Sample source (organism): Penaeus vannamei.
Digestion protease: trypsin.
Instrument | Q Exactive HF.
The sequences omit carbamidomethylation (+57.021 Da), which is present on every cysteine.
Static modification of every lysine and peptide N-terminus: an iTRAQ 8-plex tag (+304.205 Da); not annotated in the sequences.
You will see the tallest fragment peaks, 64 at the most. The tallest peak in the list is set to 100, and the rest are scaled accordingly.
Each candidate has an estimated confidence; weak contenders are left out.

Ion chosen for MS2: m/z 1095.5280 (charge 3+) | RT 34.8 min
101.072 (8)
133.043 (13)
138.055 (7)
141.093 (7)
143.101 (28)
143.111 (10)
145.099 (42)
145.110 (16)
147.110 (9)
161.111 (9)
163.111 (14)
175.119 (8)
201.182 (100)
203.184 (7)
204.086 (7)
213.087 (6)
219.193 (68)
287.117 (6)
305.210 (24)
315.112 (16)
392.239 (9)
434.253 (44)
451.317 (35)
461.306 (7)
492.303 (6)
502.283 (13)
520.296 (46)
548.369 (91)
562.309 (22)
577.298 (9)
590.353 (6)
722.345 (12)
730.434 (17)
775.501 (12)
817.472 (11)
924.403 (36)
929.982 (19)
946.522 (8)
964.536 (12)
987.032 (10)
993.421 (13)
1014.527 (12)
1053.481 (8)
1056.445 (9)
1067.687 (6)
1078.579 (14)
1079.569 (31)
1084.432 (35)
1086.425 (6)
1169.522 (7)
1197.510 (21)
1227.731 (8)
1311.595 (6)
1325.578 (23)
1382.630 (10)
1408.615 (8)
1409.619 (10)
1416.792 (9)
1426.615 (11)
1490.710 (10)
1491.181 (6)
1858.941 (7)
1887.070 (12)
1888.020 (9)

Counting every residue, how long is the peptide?
The peptide has 19 residues.

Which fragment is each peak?
- Imm-Q, 101.072
- Imm-C(cam), 133.043
- whole tag, 305.210
- internal PGC, 315.112
- b1, 434.253
- y1, 451.317
- y2, 548.369
- b2, 562.309
- b3, 722.345
- b5, 924.403
- y10 2+, 929.982
- y4, 1067.687
- b6, 1084.432
- a7, 1169.522
- b7, 1197.510
- y5, 1227.731
- b8, 1325.578
- b9-H2O, 1408.615
- b9-H2O 13C, 1409.619
- b9, 1426.615
- y10, 1858.941

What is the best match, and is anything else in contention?
EQCSDCIQTPGCMWCSKPK
Estimated probability: 99%
Next best: none